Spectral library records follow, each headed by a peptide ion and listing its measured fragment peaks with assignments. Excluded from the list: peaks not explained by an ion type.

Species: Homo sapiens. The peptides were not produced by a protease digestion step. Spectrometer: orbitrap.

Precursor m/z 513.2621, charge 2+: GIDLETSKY
74.060:36 immonium T
84.045:118 immonium E-H2O
84.081:218 immonium K-NH3
86.097:775 immonium L/I
88.040:15 immonium D
102.055:58 immonium E
136.076:394 immonium Y
143.118:999 a2
171.113:279 b2
182.081:266 y1
189.087:14 internal-TS
201.123:148 internal-ID-CO
215.138:16 internal-LE-CO
216.134:160 internal-SK
229.118:101 internal-ID
243.134:45 internal-LE
286.139:201 b3
299.169:15 internal-TSK-H2O
310.176:154 y2
317.181:52 internal-TSK
397.209:77 y3
459.206:39 internal-DLET
498.255:124 y4
609.288:65 y5-H2O
627.297:133 y5
740.380:93 y6
855.412:324 y7
Confidence in the match: 0.99

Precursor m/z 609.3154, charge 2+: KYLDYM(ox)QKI
84.080:999 immonium K-NH3
86.097:311 immonium L/I
101.072:76 immonium Q
101.108:67 a1
132.102:23 y1
136.076:353 immonium Y
260.198:113 y2
274.156:32 b2-H2O
275.139:27 b2-NH3
292.167:60 b2
371.230:34 y3-NH3
405.251:28 b3
502.268:50 b4-H2O
520.276:54 b4
535.289:34 y4
600.793:80 prec-NH3 2+
634.351:35 y5-CH4SO
683.334:33 b5
698.355:87 y5
813.387:114 y6
830.363:27 b6
926.464:167 y7
958.432:41 b7
1025.535:91 y8-CH4SO
1089.534:85 y8
Confidence in the match: 0.99